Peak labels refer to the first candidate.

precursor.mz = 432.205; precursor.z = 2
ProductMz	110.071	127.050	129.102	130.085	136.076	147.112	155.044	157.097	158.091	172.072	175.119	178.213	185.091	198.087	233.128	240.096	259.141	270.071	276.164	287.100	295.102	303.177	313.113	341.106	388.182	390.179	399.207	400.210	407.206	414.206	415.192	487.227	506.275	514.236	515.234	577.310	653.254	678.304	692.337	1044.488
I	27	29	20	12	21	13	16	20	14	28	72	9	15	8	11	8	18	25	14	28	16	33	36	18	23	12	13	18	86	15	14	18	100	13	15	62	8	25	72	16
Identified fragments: 175.119 = y1, 276.164 = y2, 407.206 = y3, 506.275 = y4, 577.310 = y5, 692.337 = y6, 172.072 = b2, 287.100 = b3, 158.091 = y1-NH3, 259.141 = y2-NH3, 390.179 = y3-NH3, 155.044 = b2-NH3, 270.071 = b3-NH3, 341.106 = b4-NH3
Candidates, best first:
- GNDAVMTR | 99%
Mods: none
Formula: C33H58N12O13S
Theoretical neutral mass: 862.3967 Da
Share of listed intensity explained: 56%
Bonds covered: 6 of 7
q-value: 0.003
Precursor neutral mass: 862.395 Da

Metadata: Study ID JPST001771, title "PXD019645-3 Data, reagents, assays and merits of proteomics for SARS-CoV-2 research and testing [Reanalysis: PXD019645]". Recorded for this sample: material: cells. Digestion: trypsin. The data come from Orbitrap Fusion Lumos.